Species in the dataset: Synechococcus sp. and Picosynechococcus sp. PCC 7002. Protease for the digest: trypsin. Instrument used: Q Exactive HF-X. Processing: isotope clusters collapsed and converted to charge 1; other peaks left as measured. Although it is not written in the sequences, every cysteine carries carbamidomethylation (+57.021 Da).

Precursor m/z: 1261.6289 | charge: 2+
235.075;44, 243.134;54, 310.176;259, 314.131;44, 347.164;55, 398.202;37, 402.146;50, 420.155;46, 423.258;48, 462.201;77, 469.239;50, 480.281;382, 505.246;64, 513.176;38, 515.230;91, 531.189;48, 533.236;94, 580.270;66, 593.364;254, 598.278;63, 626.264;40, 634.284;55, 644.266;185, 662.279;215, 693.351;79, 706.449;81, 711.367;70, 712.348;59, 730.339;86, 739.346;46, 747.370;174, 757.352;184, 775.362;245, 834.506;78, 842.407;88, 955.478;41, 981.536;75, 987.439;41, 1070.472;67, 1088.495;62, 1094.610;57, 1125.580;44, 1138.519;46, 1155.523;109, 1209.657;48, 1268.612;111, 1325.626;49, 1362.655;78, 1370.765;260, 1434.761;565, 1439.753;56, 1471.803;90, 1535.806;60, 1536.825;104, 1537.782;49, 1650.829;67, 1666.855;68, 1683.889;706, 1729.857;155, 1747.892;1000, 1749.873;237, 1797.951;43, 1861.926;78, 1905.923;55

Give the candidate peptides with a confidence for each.
LEAGGSM[Oxidation]LPDTPENLM[Oxidation]QIIGIYK - 0.99

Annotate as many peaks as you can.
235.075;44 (internal-SM[Oxidation]), 243.134;54 (b2+), 310.176;259 (y2+), 314.131;44 (internal-PDT), 347.164;55 (none), 398.202;37 (none), 402.146;50 (none), 420.155;46 (none), 423.258;48 (y3+), 462.201;77 (none), 469.239;50 (none), 480.281;382 (y4+), 505.246;64 (none), 513.176;38 (none), 515.230;91 (none), 531.189;48 (none), 533.236;94 (none), 580.270;66 (none), 593.364;254 (y5+), 598.278;63 (b7-CH4SO+), 626.264;40 (none), 634.284;55 (a7+), 644.266;185 (b7-H2O+), 662.279;215 (b7+), 693.351;79 (none), 706.449;81 (y6+), 711.367;70 (b8-CH4SO+), 712.348;59 (none), 730.339;86 (none), 739.346;46 (none), 747.370;174 (a8+), 757.352;184 (b8-H2O+), 775.362;245 (b8+), 834.506;78 (y7+), 842.407;88 (none), 955.478;41 (none), 981.536;75 (y8+), 987.439;41 (b10+), 1070.472;67 (b11-H2O+), 1088.495;62 (b11+), 1094.610;57 (y9+), 1125.580;44 (none), 1138.519;46 (none), 1155.523;109 (none), 1209.657;48 (none), 1268.612;111 (none), 1325.626;49 (none), 1362.655;78 (none), 1370.765;260 (y12-CH4SO+), 1434.761;565 (y12+), 1439.753;56 (none), 1471.803;90 (y13-CH4SO+), 1535.806;60 (y13+), 1536.825;104 (none), 1537.782;49 (none), 1650.829;67 (y14+), 1666.855;68 (none), 1683.889;706 (y15-CH4SO+), 1729.857;155 (y15-H2O+), 1747.892;1000 (y15+), 1749.873;237 (none), 1797.951;43 (none), 1861.926;78 (none), 1905.923;55 (none)

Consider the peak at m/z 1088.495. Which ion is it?
m/z 1088.495 is labelled b11+, which refers to the first 11 residues (LEAGGSMLPDT), charge 1+.

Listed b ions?
b2, b7, b8, b10 and b11.

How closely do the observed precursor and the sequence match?
The calculated m/z comes out at 1261.6295, for an error of -0.5 ppm.

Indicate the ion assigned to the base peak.
m/z 1747.892, ion y15+, the last 15 residues (PDTPENLMQIIGIYK), charge 1+.